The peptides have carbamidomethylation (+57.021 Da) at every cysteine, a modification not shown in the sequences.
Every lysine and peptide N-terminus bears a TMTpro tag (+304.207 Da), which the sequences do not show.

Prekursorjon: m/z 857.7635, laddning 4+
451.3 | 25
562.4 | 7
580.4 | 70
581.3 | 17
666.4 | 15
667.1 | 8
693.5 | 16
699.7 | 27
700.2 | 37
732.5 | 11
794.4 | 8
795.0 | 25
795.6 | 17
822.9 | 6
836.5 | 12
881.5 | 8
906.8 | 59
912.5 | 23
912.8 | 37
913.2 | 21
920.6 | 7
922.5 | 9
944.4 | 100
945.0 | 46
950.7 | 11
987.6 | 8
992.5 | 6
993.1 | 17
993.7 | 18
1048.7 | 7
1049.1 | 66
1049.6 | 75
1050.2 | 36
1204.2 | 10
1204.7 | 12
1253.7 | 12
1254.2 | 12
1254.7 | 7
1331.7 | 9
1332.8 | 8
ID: VIGKPQDLEPALNIPGGVVQTLEK
Probability: 0.90
PTMs: only the fixed ones
Formula: C137[13C]21H266N32[15N]6O44
Error: -0.7 ppm
Share of listed intensity explained: 37%
Order not fixed by the main ion series: V1-E9, P10-A11, L12-N13, P15-V18
Marked peaks: y(1) 451.3, y(2) 580.4, y(3) 693.5, y(4) 794.4, y(5) 922.5, y(10) 1331.7, y(10)++ 666.4, y(13)++ 836.5, y(15)++ 920.6, b(9)++ 795.0, b(13)++ 993.1, b(14)++ 1049.6, b(18)++ 1204.7, b(19)++ 1254.2, y(2)-H2O 562.4, y(2) isotope 581.3, y(10) isotope 1332.8

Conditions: The sample material stems from Streptomyces formicae. Sample conditions: material: whole-cell biomass; medium: SFM agar; time: 5 days growth. The digestion used trypsin. Instrument: Orbitrap Eclipse, CID. Fragment m/z values are accurate only to about 0.5.